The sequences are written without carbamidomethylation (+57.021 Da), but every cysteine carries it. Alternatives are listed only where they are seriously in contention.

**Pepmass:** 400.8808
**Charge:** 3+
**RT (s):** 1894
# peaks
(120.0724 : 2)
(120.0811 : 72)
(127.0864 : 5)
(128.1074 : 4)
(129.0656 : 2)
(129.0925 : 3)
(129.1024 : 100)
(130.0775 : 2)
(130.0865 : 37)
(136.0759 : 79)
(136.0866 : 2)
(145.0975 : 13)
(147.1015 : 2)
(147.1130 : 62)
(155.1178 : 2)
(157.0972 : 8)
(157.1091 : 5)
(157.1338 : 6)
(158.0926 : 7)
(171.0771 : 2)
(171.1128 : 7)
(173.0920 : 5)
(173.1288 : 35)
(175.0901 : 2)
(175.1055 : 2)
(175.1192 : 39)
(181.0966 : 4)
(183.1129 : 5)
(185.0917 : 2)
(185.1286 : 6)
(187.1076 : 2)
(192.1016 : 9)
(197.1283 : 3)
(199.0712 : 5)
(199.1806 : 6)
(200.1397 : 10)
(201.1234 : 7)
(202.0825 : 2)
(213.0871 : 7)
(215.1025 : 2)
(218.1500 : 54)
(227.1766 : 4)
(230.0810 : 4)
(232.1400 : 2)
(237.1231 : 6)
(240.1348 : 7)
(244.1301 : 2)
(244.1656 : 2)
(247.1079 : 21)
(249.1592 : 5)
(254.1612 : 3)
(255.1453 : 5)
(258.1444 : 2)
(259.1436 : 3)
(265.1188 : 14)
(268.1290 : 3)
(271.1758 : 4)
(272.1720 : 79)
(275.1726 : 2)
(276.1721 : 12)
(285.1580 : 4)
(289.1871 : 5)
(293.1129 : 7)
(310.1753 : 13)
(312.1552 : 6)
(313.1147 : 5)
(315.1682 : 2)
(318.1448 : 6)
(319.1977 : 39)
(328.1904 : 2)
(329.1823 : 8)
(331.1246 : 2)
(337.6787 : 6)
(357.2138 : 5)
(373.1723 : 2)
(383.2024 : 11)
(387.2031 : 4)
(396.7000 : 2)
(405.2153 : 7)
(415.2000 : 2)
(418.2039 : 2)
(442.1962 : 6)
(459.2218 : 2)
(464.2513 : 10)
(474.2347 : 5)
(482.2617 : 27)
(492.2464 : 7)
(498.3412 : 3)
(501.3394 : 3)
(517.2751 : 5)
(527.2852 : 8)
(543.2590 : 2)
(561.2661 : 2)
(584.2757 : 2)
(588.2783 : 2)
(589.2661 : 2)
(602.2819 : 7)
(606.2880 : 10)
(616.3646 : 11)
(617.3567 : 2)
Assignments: 147.1130 [y1 +K], 218.1500 [y2 +A], 319.1977 [y3 +T], 482.2617 [y4 +Y], 527.2852 [y9++], 276.1721 [b2 +FK], 405.2153 [b3 +E], 492.2464 [b4 +S], 606.2880 [b5 +N], 129.1024 [y1-H2O], 130.0865 [y1-NH3], 200.1397 [y2-H2O], 201.1234 [y2-NH3], 464.2513 [y4-H2O], 259.1436 [b2-NH3], 130.0775 [b2-NH3++], 387.2031 [b3-H2O], 474.2347 [b4-H2O], 588.2783 [b5-H2O], 589.2661 [b5-NH3], 145.0975 [internal-TA-CO], 173.0920 [internal-TA], 202.0825 [internal-SN], 237.1231 [internal-YT-CO], 240.1348 [internal-KE-H2O], 247.1079 [internal-YT-H2O], 258.1444 [internal-KE], 265.1188 [internal-YT], 313.1147 [internal-ESN-H2O], 315.1682 [internal-SNI], 331.1246 [internal-ESN], 459.2218 [internal-KESN], 120.0811 [imm(F)], 136.0759 [imm(Y)]
Call: FKESNIYTAK (confidence 99%)
Mods: none | Theoretical neutral mass: 1199.6186 Da | Source protein: Uncharacterized protein (TDE_1944, Q73LC1) | Taxon: Treponema denticola

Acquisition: Origin (species): Treponema denticola ATCC 35405. Sample details: strain: ATCC 35405. Proteins were digested with trypsin. The instrument was Q Exactive, and the fragmentation method was HCD.